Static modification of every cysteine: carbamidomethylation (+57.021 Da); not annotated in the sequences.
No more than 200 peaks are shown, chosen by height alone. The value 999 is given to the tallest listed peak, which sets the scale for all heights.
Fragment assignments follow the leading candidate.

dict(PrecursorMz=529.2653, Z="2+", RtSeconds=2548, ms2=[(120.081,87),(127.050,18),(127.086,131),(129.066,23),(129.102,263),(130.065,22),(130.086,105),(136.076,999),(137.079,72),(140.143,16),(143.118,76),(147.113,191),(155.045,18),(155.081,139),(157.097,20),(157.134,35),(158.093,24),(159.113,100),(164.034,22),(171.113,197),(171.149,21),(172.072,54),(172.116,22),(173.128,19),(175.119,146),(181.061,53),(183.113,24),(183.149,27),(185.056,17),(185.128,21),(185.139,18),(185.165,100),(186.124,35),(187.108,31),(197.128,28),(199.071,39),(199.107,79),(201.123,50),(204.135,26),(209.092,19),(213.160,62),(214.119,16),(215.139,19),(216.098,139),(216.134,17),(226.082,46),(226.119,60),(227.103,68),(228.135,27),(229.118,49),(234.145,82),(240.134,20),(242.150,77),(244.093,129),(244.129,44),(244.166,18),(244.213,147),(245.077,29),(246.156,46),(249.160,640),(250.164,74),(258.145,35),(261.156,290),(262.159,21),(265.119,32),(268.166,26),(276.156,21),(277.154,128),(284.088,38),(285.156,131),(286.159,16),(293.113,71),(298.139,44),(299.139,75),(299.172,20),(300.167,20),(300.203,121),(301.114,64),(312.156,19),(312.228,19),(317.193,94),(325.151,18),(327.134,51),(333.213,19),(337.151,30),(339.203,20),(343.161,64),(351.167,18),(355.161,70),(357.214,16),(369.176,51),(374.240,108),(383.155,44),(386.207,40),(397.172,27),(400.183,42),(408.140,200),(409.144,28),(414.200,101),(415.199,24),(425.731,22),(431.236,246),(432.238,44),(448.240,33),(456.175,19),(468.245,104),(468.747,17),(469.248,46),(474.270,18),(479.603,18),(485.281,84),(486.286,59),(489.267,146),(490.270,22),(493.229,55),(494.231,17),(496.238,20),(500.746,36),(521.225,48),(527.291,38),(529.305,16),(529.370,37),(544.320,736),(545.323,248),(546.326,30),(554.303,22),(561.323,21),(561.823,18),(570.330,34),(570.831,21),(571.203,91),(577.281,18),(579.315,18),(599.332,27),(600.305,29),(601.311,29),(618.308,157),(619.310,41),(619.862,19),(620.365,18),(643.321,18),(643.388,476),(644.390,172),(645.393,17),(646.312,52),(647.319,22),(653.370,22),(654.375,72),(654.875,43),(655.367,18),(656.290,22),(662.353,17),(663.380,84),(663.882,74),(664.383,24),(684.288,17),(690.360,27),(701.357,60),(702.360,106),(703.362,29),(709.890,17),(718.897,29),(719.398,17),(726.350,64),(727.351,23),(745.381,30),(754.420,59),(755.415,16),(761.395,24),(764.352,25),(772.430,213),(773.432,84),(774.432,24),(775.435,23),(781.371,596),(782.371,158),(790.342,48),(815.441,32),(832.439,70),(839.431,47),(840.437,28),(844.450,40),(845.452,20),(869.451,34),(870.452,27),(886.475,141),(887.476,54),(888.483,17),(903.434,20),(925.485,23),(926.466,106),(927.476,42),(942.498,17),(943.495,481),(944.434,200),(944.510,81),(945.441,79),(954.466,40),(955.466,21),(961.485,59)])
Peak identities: 147.11 y(1) +K | 261.16 y(2) +N | 374.24 y(3) +I | 489.27 y(4) +D | 618.31 y(5) +E | 781.37 y(6) +Y | 944.43 y(7) +Y | 277.15 b(2) +IY | 684.29 b(5) +YED | 129.10 y(1)-H2O | 130.09 y(1)-NH3 | 244.13 y(2)-NH3 | 357.21 y(3)-NH3 | 764.35 y(6)-NH3 | 249.16 a(2) | 656.29 a(5) | 343.16 int(DIN) | 408.14 int(YED) | 456.18 int(YYE) | 521.23 int(YEDI) | 571.20 int(YYED) | 136.08 imm(Y) | 137.08 imm(Y) isotope | 250.16 a(2) isotope | 262.16 y(2) isotope | 409.14 int(YED) isotope | 490.27 y(4) isotope | 619.31 y(5) isotope | 782.37 y(6) isotope | 945.44 y(7) isotope
Ranking:
  IYYEDINK, 99%
Chemical formula: C49H72N10O16; Calculated monoisotopic mass: 1056.5128 Da; Precursor error: +3.1 ppm; Intensity explained: 33%; Observed mass: 1056.516 Da
Apparently also in the isolation window: LGNEVLNAAR/2 at m/z 528.79, with 171.11 b(2) | 175.12 y(1) | 246.16 y(2) | 285.16 b(3) | 317.19 y(3) | 414.20 b(4) | 431.24 y(4) | 544.32 y(5) | 643.39 y(6) | 772.43 y(7) | 886.48 y(8) | 943.50 y(9)

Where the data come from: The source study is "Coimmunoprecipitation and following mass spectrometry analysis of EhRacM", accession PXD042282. Organism: Entamoeba histolytica HM-1:IMSS. Experimental condition: strain: HM-1:IMSS; material: trophozoites; genotype: HA-EhRacM overexpression; treatment: DSP crosslinking; medium: BIS medium; extract: anti-HA co-immunoprecipitation eluate. enzyme=trypsin. The instrument used was Orbitrap Fusion Lumos.